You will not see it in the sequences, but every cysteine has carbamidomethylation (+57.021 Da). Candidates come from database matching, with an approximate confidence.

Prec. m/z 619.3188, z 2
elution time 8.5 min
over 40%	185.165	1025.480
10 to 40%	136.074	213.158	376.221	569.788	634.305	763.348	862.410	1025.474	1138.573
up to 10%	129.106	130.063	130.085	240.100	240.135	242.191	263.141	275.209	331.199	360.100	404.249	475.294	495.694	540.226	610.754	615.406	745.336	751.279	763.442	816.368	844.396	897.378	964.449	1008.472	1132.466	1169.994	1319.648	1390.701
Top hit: VLYVEDDEKK (99%)
Modifications: none | Molecular formula: C55H88N12O20 | Theoretical neutral mass: 1236.6238 Da | Mass error: -0.6 ppm | Cleavages seen: 7 of 9
Identified fragments:
ion	m/z
y1-17	130.085
immonium Y	136.074
a2	185.165
b2	213.158
internal YV	263.141
y2	275.209
b3	376.221
y3	404.249
b4	475.294
y9(2+)	569.788
y5	634.305
y6-18	745.336
y6	763.348
b7-18	816.368
y7-18	844.396
y7	862.410
y8-17	1008.472
y8	1025.480
y9	1138.573

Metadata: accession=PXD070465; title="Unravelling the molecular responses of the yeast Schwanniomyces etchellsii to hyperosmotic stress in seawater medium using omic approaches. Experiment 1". The sample: organism: Schwanniomyces etchellsii; strain: CECT 11406; material: yeast cells. Proteolysis was carried out with trypsin. For these measurements the instrument was TripleTOF 6600+.